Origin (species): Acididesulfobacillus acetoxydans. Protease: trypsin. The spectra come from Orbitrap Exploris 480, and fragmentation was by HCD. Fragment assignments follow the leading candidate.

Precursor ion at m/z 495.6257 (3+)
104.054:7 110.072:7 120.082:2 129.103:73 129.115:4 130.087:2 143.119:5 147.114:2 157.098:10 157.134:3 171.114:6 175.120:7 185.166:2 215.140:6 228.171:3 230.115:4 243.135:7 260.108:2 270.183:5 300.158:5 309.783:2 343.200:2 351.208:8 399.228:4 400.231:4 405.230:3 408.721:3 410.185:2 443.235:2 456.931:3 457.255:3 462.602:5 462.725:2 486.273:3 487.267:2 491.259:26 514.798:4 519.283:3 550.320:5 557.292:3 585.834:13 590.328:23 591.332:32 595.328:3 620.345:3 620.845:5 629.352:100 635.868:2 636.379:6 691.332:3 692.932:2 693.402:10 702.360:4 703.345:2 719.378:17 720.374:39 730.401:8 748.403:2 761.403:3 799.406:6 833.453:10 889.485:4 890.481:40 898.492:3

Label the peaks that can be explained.
129.115	Imm-R
175.120	y1
228.171	b2
230.115	int SAA
343.200	int SAAL
351.208	y5++
408.721	y6++
443.235	y3-NH3
462.602	y12+++
514.798	y8++
550.320	y9++
585.834	y10++
620.345	y11-H2O++
620.845	y11-NH3++
629.352	y11++
693.402	y12++
799.406	y6-NH3

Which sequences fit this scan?
VKSAALVDIQRER
Probability: 99%
Likely co-fragmented peptide: VGLEVSQTR/2 at m/z 494.78, with b2 157.098, b3 270.183, b4 399.228, y4 491.259, y5 590.328